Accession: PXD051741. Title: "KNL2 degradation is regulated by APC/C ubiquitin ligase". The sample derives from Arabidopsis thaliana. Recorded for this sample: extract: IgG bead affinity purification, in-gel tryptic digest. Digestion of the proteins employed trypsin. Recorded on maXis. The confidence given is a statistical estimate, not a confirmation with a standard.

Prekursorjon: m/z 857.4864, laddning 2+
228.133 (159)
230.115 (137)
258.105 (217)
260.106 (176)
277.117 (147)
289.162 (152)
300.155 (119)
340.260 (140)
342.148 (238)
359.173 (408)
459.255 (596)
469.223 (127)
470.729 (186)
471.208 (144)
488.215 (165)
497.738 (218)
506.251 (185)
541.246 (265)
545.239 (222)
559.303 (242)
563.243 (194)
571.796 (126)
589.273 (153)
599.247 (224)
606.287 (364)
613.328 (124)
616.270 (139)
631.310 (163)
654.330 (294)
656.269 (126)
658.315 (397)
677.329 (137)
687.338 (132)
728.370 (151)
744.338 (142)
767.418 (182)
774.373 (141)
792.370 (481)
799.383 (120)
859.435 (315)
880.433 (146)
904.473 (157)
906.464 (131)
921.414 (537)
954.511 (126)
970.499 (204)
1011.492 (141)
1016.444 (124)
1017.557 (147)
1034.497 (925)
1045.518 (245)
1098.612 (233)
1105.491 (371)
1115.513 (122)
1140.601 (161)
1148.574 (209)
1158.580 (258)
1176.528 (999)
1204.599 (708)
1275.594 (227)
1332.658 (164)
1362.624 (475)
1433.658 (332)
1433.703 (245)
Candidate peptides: {"LLIIDEIHLLHDNR": "90%"}
Mods: none
Chemical formula: C77H128N22O22
Theoretical neutral mass: 1712.9574 Da
Intensity explained: 10%
Backbone bonds with an ion: 8 of 13
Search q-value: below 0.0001
Observed mass: 1712.958 Da
What each peak is:
* 289.162 = y2
* 340.260 = b3
* 541.246 = y4
* 631.310 = y10(2+)
* 654.330 = y5
* 767.418 = y6
* 904.473 = y7
* 1017.557 = y8